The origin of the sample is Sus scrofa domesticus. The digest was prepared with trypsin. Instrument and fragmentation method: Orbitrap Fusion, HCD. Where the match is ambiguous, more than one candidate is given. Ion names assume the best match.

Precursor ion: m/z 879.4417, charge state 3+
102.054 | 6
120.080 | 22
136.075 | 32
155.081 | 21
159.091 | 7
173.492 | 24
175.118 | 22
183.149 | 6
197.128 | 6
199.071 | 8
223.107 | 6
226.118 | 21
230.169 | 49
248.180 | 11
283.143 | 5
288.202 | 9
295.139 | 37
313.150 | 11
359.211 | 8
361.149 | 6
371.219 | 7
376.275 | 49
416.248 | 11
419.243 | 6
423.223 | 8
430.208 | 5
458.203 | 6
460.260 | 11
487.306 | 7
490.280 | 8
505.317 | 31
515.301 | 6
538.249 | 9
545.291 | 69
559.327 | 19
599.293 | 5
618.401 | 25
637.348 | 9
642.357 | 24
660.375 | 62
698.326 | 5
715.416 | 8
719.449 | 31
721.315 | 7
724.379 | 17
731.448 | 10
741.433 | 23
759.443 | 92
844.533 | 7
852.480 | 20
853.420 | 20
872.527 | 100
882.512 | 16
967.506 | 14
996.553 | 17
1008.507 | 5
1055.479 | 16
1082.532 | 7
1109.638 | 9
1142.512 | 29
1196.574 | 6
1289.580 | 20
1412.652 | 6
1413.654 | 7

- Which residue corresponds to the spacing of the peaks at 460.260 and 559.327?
  The residue mass of valine (V) is 99.068, which matches the gap of 99.067.

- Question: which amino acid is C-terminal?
  Arginine [R].

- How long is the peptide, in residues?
  The peptide is 22 residues long.

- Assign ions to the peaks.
  175.118 [y1], 288.202 [y2], 419.243 [y3], 490.280 [y4], 637.348 [y5], 724.379 [y6], 853.420 [y7], 1055.479 [y9], 1142.512 [y10], 1289.580 [y11], 359.211 [b1], 460.260 [b2], 559.327 [b3], 660.375 [b4], 759.443 [b5], 872.527 [b6], 741.433 [b5-H2O], 731.448 [a5], 844.533 [a6], 155.081 [int PG], 226.118 [int PGA], 313.150 [int PGAS], 102.054 [immonium E], 120.080 [immonium F], 136.075 [immonium Y], 230.169 [tag ion]

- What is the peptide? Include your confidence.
  1. [TMT6plex]-ETVTVLPGASYFSSDESFAMIR, very high, 99%
Probably co-isolated: [TMT6plex]-WEPPLDDGGSEIINYTLEK[TMT6plex]/3 at m/z 878.79, with 376.275 [y1], 505.317 [y2], 545.291 [b2], 618.401 [y3], 719.449 [y4], 852.480 [b5], 882.512 [y5], 967.506 [b6], 996.553 [y6], 1082.532 [b7], 1109.638 [y7], 1196.574 [b9], 1412.652 [b11]